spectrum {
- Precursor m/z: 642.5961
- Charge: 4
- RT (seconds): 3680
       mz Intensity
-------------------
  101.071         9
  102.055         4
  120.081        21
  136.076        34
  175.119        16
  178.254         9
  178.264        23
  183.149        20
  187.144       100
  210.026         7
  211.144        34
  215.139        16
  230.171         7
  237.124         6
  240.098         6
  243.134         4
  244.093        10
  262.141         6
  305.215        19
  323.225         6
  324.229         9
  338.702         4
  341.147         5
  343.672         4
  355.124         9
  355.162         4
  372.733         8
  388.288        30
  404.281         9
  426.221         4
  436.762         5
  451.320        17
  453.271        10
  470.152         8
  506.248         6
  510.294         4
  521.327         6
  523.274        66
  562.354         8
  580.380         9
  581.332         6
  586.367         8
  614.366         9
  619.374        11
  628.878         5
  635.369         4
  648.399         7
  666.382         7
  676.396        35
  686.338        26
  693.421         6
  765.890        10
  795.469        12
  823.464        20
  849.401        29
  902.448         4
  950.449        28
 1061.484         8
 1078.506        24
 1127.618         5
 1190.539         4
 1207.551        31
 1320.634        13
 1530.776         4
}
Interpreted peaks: y1 at 175.119 | y3 at 426.221 | y4 at 523.274 | y4++ at 262.141 | y5 at 686.338 | y5++ at 343.672 | y6 at 849.401 | y7 at 950.449 | y8 at 1078.506 | y9 at 1207.551 | y10 at 1320.634 | y12 at 1530.776 | y12++ at 765.890 | b2 at 215.139 | y4-NH3 at 506.248 | y8-NH3 at 1061.484 | b6-H2O++ at 436.762 | b7-H2O++ at 510.294 | a2 at 187.144 | PL-CO internal at 183.149 | PL internal at 211.144 | IE internal at 243.134 | GGE internal at 244.093 | PLI internal at 324.229 | PLIE internal at 453.271 | EK(+304.21) internal at 562.354 | K(+304.21)F internal at 580.380 | PLIEQ internal at 581.332 | GEK(+304.21) internal at 619.374 | GGEK(+304.21) internal at 676.396 | immonium Q at 101.071 | immonium E at 102.055 | immonium F at 120.081 | immonium Y at 136.076 | tag ion at 305.215
Proposed sequence: TLGGEK(+304.21)FPLIEQTYYPNHR
ID confidence: 99%
Close rivals: none
Error: +1.9 ppm
Matched intensity: 72%
Backbone bonds with an ion: 11 of 18
Taxon: Mus musculus
Measured neutral mass: 2566.355 Da
Stretches of unproven order: T1-L2, G3-F7, P8-L9, N17-H18

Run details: organism=Mus musculus. Experimental condition: material: heart. Proteins were digested with trypsin. Acquisition details: instrument Orbitrap Fusion Lumos, fragmentation HCD.